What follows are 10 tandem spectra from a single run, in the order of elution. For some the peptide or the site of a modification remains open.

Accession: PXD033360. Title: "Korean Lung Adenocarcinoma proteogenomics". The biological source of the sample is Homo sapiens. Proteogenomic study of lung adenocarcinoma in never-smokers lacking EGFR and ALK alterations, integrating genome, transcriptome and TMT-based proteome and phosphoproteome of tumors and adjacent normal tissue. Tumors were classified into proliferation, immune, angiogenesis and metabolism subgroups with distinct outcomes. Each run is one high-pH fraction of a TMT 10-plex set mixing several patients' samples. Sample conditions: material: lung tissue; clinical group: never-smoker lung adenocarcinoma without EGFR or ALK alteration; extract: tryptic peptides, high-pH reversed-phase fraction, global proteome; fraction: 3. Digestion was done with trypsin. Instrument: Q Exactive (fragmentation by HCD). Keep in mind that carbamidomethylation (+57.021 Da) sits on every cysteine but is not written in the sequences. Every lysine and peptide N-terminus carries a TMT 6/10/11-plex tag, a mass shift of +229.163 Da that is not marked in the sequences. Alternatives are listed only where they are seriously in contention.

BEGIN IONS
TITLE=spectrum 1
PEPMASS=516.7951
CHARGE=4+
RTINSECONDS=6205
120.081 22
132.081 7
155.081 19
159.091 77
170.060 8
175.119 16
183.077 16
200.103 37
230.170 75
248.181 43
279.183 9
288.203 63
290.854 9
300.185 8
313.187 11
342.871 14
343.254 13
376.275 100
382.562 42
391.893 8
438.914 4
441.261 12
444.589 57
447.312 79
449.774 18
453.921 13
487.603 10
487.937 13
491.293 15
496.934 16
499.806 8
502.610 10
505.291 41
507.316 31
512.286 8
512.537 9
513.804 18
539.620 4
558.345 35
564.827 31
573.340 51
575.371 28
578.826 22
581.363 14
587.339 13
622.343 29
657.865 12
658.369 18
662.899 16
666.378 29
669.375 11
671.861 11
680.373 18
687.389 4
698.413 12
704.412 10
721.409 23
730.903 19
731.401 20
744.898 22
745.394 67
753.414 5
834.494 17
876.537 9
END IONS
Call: RINREQFWEQAK isolated at M+1
ID confidence: almost certain
Other contenders: none
Labelled peaks:
120.081,immonium F
159.091,immonium W
230.170,whole tag
300.185,b5³⁺
342.871,b6³⁺
376.275,y1
391.893,b7³⁺
441.261,b5-NH3²⁺
447.312,y2
449.774,b5²⁺
453.921,b8³⁺
496.934,b9³⁺
505.291,b6-NH3²⁺
512.286,prec-NH3⁴⁺
512.537,prec-NH3⁴⁺ M+1
513.804,b6²⁺
539.620,b10³⁺
558.345,y3-NH3
575.371,y3
578.826,b7-NH3²⁺
587.339,b7²⁺
671.861,b8-NH3²⁺
680.373,b8²⁺
687.389,y4-NH3
704.412,y4
744.898,b9²⁺
745.394,b9²⁺ M+1

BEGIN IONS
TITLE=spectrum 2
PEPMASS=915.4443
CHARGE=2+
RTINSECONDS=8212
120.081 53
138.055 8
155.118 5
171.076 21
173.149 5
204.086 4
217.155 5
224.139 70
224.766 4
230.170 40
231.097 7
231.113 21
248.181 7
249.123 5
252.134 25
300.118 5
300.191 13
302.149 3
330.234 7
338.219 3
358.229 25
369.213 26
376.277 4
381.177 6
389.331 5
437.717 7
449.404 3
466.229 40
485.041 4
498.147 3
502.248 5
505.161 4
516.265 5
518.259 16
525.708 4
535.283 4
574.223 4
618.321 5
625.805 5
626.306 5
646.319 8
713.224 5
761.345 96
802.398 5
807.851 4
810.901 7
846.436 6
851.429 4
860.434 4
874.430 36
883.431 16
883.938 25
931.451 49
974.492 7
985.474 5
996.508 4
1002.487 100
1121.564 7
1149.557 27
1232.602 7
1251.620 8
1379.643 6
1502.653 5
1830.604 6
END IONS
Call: QCQDLGAFTESM[Oxidation]VV
ID confidence: highly likely
Other contenders: none
Labelled peaks:
120.081,immonium F
217.155,y2
230.170,whole tag
231.097,TE internal
231.113,FT-H2O internal
249.123,FT internal
300.191,y3-CH4SO
330.234,a1
358.229,b1
516.265,y5-CH4SO
518.259,b2
618.321,a3
646.319,b3
761.345,b4
846.436,a5
874.430,b5
883.431,prec-CH4SO²⁺
883.938,prec-CH4SO²⁺ M+1
931.451,b6
974.492,a7
1002.487,b7
1121.564,a8
1149.557,b8
1232.602,b9-H2O
1379.643,b10

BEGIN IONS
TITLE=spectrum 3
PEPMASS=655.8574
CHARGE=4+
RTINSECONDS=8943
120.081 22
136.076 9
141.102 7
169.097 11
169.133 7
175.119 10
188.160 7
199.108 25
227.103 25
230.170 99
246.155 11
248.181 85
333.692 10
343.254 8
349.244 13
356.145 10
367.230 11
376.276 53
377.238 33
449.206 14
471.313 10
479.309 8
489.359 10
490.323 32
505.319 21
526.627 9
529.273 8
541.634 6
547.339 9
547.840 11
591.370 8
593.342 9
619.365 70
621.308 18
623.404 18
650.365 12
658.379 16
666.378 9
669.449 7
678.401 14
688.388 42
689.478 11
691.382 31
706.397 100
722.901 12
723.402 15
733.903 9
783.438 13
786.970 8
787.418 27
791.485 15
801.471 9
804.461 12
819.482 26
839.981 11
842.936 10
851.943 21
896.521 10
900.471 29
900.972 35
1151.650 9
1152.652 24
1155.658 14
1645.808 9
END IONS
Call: FLESLPEEEQQRVLGEEK isolated at M+2
ID confidence: almost certain
Other contenders: none
Labelled peaks:
120.081,immonium F
199.108,PE-CO internal
227.103,PE internal
230.170,whole tag
349.244,a1
356.145,PEE internal
376.276,y1
377.238,b1
490.323,b2
505.319,y2
591.370,a3
619.365,b3
658.379,y9²⁺
678.401,a4
688.388,b4-H2O
691.382,y4
706.397,b4
722.901,y10²⁺
723.402,y10²⁺ M+1
787.418,y11²⁺
791.485,a5
801.471,b5-H2O
804.461,y5
819.482,b5
842.936,y12-H2O²⁺
851.943,y12²⁺
900.471,y13²⁺
900.972,y13²⁺ M+1

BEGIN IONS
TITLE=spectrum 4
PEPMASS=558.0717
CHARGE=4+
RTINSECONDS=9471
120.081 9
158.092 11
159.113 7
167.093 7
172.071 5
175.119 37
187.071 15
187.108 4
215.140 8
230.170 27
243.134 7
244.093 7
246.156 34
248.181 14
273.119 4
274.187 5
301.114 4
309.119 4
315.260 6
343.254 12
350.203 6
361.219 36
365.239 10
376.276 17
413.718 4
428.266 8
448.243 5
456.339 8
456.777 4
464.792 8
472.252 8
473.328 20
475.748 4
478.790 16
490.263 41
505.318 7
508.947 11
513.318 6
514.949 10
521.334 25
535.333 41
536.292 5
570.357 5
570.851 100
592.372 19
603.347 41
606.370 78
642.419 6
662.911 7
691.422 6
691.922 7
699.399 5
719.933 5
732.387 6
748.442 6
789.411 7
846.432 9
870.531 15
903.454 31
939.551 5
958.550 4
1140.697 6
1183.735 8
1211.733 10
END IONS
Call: LNRLETLAAIGGGELESVR isolated at M+2
ID confidence: almost certain
Other contenders: none
Labelled peaks:
158.092,y1-NH3
159.113,SV-CO internal
172.071,GGG internal
175.119,y1
187.071,GE internal
187.108,SV internal
215.140,TL internal
230.170,whole tag
243.134,LE internal
244.093,GGE internal
274.187,y2
301.114,GGGE internal
315.260,a1
343.254,b1
361.219,y3
428.266,b5²⁺
472.252,y4-H2O
478.790,b6²⁺
490.263,y4
535.333,b7²⁺
570.851,b8²⁺
603.347,y5
606.370,b9²⁺
662.911,b10²⁺
691.422,b11²⁺
691.922,b11²⁺ M+1
719.933,b12²⁺
732.387,y6
748.442,b13²⁺
789.411,y7
846.432,y8
903.454,y9
939.551,b6-NH3
1140.697,b8
1183.735,a9
1211.733,b9

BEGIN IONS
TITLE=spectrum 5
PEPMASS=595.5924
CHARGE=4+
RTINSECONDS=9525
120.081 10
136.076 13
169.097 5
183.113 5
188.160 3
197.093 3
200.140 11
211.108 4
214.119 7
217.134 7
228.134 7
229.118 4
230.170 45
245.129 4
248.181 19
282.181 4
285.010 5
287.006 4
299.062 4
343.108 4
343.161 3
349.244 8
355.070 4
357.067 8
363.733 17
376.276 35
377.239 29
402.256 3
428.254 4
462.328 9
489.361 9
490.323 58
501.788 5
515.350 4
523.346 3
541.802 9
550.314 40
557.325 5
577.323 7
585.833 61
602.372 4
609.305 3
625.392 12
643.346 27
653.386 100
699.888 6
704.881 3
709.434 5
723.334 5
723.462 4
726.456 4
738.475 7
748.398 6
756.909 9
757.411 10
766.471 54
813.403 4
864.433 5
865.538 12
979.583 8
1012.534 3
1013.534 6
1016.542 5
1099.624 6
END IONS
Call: FLYIVNLDAPFEGHRK isolated at M+2
ID confidence: almost certain
Other contenders: none
Labelled peaks:
120.081,immonium F
136.076,immonium Y
169.097,AP internal
200.140,NL-CO internal
214.119,VN internal
217.134,PF-CO internal
228.134,NL internal
229.118,LD internal
230.170,whole tag
245.129,PF internal
343.161,NLD internal
349.244,a1
363.733,y4²⁺
376.276,y1
377.239,b1
428.254,y5²⁺
462.328,a2
490.323,b2
501.788,y6²⁺
515.350,y2-NH3
541.802,y7-NH3²⁺
550.314,y7²⁺
577.323,y8-NH3²⁺
585.833,y8²⁺
625.392,a3
643.346,y9²⁺
653.386,b3
699.888,y10²⁺
709.434,y4-NH3
726.456,y4
738.475,a4
748.398,y11-NH3²⁺
756.909,y11²⁺
757.411,y11²⁺ M+1
766.471,b4
865.538,b5
979.583,b6
1099.624,y7

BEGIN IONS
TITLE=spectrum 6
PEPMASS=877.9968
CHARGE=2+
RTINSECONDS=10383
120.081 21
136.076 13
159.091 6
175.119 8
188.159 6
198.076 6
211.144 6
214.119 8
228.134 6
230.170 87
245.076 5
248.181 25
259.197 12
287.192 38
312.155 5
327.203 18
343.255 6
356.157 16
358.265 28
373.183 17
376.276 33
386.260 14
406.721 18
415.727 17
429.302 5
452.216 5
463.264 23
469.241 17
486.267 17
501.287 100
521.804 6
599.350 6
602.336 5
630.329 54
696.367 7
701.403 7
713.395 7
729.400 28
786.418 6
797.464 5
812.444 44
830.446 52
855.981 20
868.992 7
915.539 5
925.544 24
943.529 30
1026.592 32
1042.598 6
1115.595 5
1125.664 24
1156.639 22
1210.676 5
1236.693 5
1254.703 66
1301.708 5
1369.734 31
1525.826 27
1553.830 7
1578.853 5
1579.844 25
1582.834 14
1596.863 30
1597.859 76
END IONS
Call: GVDEVTIVNILTN[Ammonia-loss]R
ID confidence: more likely than not
Other contenders: none
Labelled peaks:
175.119,y1
214.119,VN internal
228.134,NI internal
230.170,whole tag
245.076,DE internal
259.197,a1
287.192,b1
312.155,LTN[Ammonia-loss] internal
327.203,IVN internal
356.157,y3-NH3
358.265,a2
373.183,y3
386.260,b2
469.241,y4-NH3
486.267,y4
501.287,b3
599.350,y5
602.336,a4
630.329,b4
696.367,y6-NH3
701.403,a5
713.395,y6
729.400,b5
830.446,b6
868.992,prec-H2O²⁺
915.539,a7
925.544,y8
943.529,b7
1026.592,y9
1042.598,b8
1125.664,y10
1156.639,b9
1236.693,y11-H2O
1254.703,y11
1369.734,y12

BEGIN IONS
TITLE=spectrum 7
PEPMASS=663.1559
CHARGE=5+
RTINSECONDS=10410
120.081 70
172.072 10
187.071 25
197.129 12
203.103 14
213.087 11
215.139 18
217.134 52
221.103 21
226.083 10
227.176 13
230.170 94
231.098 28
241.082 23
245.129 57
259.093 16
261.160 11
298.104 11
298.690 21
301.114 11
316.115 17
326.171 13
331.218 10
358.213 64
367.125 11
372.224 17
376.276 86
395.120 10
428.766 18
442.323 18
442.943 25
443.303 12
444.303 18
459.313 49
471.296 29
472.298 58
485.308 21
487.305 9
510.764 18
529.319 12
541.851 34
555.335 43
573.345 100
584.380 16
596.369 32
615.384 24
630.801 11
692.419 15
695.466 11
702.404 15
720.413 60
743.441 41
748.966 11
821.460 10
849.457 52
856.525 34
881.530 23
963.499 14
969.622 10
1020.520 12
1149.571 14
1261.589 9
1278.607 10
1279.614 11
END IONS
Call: EITFENGEELTEEGLPFLILFHM[Oxidation]K isolated at M+1
ID confidence: highly likely
Other contenders: none
Labelled peaks:
120.081,immonium F
230.170,whole tag
298.104,GEE-H2O internal
301.114,ENG internal
316.115,GEE internal
331.218,a1
358.213,LPF internal
376.276,y1
444.303,a2
459.313,y2-CH4SO
471.296,LPFL internal
472.298,b2
555.335,b3-H2O
573.345,b3
584.380,PFLIL internal
596.369,y3-CH4SO
692.419,a4
702.404,b4-H2O
720.413,b4
743.441,y4-CH4SO
821.460,a5
849.457,b5
856.525,y5-CH4SO
963.499,b6
1020.520,b7
1149.571,b8
1261.589,b9-NH3
1278.607,b9
1279.614,b9 M+1

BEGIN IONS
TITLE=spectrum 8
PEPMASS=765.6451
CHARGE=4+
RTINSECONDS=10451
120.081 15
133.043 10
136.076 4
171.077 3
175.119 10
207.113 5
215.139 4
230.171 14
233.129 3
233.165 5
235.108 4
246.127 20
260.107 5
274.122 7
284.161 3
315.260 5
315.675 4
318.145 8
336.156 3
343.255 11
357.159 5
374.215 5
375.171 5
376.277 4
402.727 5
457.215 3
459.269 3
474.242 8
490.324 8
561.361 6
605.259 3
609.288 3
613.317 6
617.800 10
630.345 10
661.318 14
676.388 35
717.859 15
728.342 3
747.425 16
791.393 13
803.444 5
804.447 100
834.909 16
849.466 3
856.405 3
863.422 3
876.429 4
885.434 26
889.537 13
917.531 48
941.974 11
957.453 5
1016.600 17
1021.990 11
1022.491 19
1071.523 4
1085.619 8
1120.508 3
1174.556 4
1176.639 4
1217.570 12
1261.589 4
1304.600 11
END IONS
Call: LFADAGLVCITSFISPYTQDRNNAR isolated at M+1
ID confidence: almost certain
Other contenders: none
Labelled peaks:
120.081,immonium F
133.043,immonium C(cam)
136.076,immonium Y
175.119,y1
207.113,SF-CO internal
215.139,IT internal
230.171,whole tag
235.108,SF internal
246.127,CI-CO internal
260.107,VC internal
274.122,CI internal
315.260,a1
315.675,y5²⁺
318.145,TSF-H2O internal
336.156,TSF internal
343.255,b1
357.159,CIT-H2O internal
375.171,CIT internal
457.215,y4-NH3
474.242,y4
490.324,b2
561.361,b3
605.259,PYTQD internal
609.288,y10-NH3²⁺
613.317,y5-NH3
617.800,y10²⁺
630.345,y5
661.318,y11²⁺
676.388,b4
717.859,y12²⁺
728.342,y6-NH3
747.425,b5
791.393,y13²⁺
804.447,b6
834.909,y14²⁺
856.405,y7-NH3
876.429,y15-H2O²⁺
885.434,y15²⁺
889.537,a7
917.531,b7
941.974,y16²⁺
957.453,y8-NH3
1016.600,b8
1021.990,y17²⁺
1022.491,y17²⁺ M+1
1071.523,y18²⁺
1120.508,y9-NH3
1176.639,b9
1217.570,y10-NH3
1304.600,y11-NH3

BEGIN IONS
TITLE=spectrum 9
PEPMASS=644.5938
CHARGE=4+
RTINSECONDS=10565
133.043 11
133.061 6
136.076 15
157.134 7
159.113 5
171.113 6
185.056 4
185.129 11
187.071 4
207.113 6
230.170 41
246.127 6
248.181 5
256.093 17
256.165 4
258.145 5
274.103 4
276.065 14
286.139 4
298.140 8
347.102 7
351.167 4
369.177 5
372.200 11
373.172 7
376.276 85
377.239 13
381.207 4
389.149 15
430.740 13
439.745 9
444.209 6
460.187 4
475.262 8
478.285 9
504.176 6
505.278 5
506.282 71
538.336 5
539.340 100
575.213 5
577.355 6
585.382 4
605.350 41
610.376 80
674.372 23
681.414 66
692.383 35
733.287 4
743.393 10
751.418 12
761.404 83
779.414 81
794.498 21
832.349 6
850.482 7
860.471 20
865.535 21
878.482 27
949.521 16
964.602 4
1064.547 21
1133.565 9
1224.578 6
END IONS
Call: FEVSSVADCLDSAVALAAYK isolated at M+1
ID confidence: almost certain
Other contenders: none
Labelled peaks:
133.043,immonium C(cam)
136.076,immonium Y
157.134,AL-CO internal
171.113,VA internal
185.129,AL internal
187.071,AD internal
230.170,whole tag
256.093,DSA-H2O internal
256.165,ALA internal
258.145,SVA internal
274.103,DSA internal
276.065,DC internal
286.139,VAD internal
347.102,ADC internal
373.172,SVAD internal
376.276,y1
377.239,b1
389.149,DCL internal
460.187,ADCL internal
478.285,a2
504.176,DCLD internal
506.282,b2
539.340,y2
577.355,a3
605.350,b3
610.376,y3
674.372,b4-H2O
681.414,y4
692.383,b4
751.418,a5
761.404,b5-H2O
779.414,b5
794.498,y5
850.482,a6
860.471,b6-H2O
865.535,y6
878.482,b6
949.521,b7
964.602,y7
1064.547,b8
1224.578,b9

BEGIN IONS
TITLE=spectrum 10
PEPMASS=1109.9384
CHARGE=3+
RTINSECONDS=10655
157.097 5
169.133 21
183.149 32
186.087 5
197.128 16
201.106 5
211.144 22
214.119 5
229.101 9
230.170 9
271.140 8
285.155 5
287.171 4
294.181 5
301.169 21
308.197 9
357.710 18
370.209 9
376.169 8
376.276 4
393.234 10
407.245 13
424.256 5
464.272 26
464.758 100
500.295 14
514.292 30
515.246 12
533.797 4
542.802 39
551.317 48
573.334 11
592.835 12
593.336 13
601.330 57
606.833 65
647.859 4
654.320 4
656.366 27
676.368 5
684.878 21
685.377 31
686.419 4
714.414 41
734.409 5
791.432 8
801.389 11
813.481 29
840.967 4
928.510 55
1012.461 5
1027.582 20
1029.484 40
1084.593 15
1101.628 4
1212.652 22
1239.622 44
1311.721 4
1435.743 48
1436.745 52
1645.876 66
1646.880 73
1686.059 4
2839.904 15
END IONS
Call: YAHLVDVGQVGVNVPIPVPLPMFSFTGSR isolated at M+2
ID confidence: almost certain
Other contenders: none
Labelled peaks:
157.097,VG internal
169.133,VP-CO internal
183.149,PI-CO internal
186.087,GQ internal
197.128,VP internal
201.106,PM-CO internal
211.144,PI internal
214.119,VN internal
229.101,PM internal
230.170,whole tag
271.140,GVN internal
285.155,VGQ internal
294.181,PVP internal
301.169,b3²⁺
308.197,PIP internal
357.710,b4²⁺
370.209,VGVN internal
376.169,PMF internal
393.234,b1
407.245,b5²⁺
424.256,NVPI internal
464.272,b2
464.758,b6²⁺
514.292,b7²⁺
515.246,y9²⁺
533.797,b8-H2O²⁺
542.802,b8²⁺
573.334,a3
601.330,b3
606.833,b9²⁺
647.859,b10-NH3²⁺
654.320,y6
656.366,b10²⁺
676.368,b11-NH3²⁺
684.878,b11²⁺
685.377,b11²⁺ M+1
686.419,a4
714.414,b4
734.409,b12²⁺
791.432,b13²⁺
801.389,y7
813.481,b5
840.967,b14²⁺
928.510,b6
1012.461,y9-NH3
1027.582,b7
1029.484,y9
1084.593,b8
1212.652,b9
1239.622,y11
1311.721,b10
1435.743,y13
1436.745,y13 M+1
1645.876,y15
1646.880,y15 M+1